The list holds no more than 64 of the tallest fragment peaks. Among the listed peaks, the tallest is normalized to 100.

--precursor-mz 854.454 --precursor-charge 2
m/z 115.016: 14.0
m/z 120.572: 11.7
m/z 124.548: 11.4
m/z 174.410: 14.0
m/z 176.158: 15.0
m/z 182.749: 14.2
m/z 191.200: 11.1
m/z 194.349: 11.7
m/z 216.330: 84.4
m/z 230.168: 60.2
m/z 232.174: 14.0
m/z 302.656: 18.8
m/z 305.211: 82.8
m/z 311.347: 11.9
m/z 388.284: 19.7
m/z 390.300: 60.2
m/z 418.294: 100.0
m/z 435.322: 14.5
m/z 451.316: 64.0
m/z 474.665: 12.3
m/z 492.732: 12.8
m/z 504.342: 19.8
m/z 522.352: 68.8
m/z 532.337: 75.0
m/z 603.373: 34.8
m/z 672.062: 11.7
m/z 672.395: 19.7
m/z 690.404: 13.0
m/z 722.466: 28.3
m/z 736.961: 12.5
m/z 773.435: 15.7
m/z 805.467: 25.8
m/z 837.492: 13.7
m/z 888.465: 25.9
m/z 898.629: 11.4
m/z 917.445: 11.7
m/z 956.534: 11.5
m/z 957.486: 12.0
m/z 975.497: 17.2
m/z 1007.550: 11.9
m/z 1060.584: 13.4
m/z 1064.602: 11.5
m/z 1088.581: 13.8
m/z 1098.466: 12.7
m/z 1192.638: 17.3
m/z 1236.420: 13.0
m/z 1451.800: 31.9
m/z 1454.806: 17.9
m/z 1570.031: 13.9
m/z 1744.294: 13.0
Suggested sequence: (+304.21)-INAST(+79.97)DSLAK(+304.21)
Est. probability: 90%
Competing matches: (+304.21)-INAS(+79.97)TDSLAK(+304.21) - 5%
Modified residues: a TMTpro tag on the N-terminus, phosphorylation on T5 and a TMTpro tag on K10 | Elemental formula: C58[13C]14H125N14[15N]4O26P | Theoretical neutral mass: 1706.9101 Da | Backbone bonds with an ion: 8 of 9 | From protein: A-kinase anchor protein 4 (AKAP4, Q5JQC9) | Observed mass: 1706.893 Da
Assignments for the leading candidate: {"305.211": "cleaved tag", "390.300": "a1", "418.294": "b1", "451.316": "y1", "504.342": "a2", "522.352": "y2", "532.337": "b2", "603.373": "b3", "672.395": "b4-H2O", "690.404": "b4", "722.466": "y4", "773.435": "b5-H3PO4", "805.467": "precursor-H3PO4++", "837.492": "y5", "888.465": "b6-H3PO4", "975.497": "b7-H3PO4", "1007.550": "y7-H3PO4", "1088.581": "b8-H3PO4", "1192.638": "y9-H3PO4"}

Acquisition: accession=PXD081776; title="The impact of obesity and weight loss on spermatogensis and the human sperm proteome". organism=Homo sapiens. Protease for the digest: trypsin. Recorded with HCD fragmentation (instrument: Q Exactive).